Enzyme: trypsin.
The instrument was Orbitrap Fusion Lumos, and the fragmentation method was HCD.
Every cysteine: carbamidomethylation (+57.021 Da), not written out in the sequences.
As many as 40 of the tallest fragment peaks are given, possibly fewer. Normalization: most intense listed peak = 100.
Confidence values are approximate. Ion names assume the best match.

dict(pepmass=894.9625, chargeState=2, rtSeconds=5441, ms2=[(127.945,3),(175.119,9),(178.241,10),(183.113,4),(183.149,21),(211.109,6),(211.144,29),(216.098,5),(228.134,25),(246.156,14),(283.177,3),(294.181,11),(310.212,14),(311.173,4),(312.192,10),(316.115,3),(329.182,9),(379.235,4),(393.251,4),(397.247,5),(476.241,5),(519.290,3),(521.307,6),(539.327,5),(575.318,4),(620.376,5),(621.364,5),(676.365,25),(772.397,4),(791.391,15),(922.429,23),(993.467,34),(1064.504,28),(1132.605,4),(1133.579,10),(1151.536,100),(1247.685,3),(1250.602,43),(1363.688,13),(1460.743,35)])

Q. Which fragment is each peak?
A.
175.119 y1
246.156 y2
575.318 y5
676.365 y6
791.391 y7
922.429 y8
993.467 y9
1064.504 y10
1151.536 y11
1250.602 y12
1363.688 y13
1460.743 y14
228.134 b2
329.182 b3
772.397 y15-H2O 2+
211.109 b2-NH3
311.173 b3-H2O
521.307 b5-H2O
620.376 b6-H2O
621.364 b6-NH3
183.149 int(PL-CO)
211.144 int(PL)
216.098 int(NT)
294.181 int(TPL-H2O)
310.212 int(PLV)
312.192 int(TPL)
397.247 int(PLVS)

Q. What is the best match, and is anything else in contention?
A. LNTPLVSAAMDTVTEAR - almost certain